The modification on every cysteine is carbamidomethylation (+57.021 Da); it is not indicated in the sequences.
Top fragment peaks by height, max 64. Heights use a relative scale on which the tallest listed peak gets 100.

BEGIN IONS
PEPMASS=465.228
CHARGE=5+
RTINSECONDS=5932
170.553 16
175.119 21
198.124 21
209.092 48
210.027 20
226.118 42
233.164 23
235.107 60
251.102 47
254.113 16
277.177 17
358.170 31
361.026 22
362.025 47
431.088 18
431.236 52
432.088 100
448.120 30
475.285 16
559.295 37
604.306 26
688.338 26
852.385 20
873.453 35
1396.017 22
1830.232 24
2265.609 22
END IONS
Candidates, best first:
  VNKDFIDYMHWGKEQGQAR (probable)
PTMs: none | Theoretical neutral mass: 2321.1011 Da | Explained intensity: 27% | Neutral mass: 2321.104 Da | Residues the ladder does not order: V1-F5, I6-W11, G12-K13, G16-A18
Annotated peaks: 431.236 y4, 559.295 y5, 873.453 y8, 358.170 int(NKD), 688.338 y6, 604.306 b5, 175.119 y1

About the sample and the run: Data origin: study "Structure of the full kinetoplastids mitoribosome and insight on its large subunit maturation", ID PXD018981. Organisms in this study: Leishmania tarentolae and Trypanosoma cruzi cruzi. Protease for the digest: trypsin. The instrument was Q Exactive.